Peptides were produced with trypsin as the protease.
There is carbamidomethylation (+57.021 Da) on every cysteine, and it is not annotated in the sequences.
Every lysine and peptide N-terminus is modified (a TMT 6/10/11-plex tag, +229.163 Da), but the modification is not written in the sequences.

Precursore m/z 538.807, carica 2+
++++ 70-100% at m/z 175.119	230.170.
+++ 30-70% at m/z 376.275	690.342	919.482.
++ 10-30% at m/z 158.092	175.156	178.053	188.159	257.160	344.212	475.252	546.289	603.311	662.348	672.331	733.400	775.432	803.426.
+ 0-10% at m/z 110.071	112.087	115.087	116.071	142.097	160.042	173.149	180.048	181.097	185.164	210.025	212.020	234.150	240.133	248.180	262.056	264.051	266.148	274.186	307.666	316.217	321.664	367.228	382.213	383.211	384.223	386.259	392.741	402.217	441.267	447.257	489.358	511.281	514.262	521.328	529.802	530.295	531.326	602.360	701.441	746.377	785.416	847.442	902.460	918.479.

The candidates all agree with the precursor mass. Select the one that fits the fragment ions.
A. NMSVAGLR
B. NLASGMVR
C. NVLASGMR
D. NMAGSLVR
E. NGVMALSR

Option: D; peptide: NMAGSLVR. b and y ions that find a matching peak: 5 for A, 5 for B, 3 for C, 11 for D and 3 for E.

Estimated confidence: 99%
Ions assigned:
112.087,R-NH3 immonium
158.092,y1-NH3
175.119,y1
230.170,cleaved tag
257.160,y2-NH3
274.186,y2
316.217,a1
344.212,b1
447.257,a2
475.252,b2
529.802,precursor-H2O²⁺
530.295,precursor-NH3²⁺
531.326,y5
546.289,b3
602.360,y6
603.311,b4
662.348,a5
672.331,b5-H2O
690.342,b5
733.400,y7
775.432,a6
785.416,b6-H2O
803.426,b6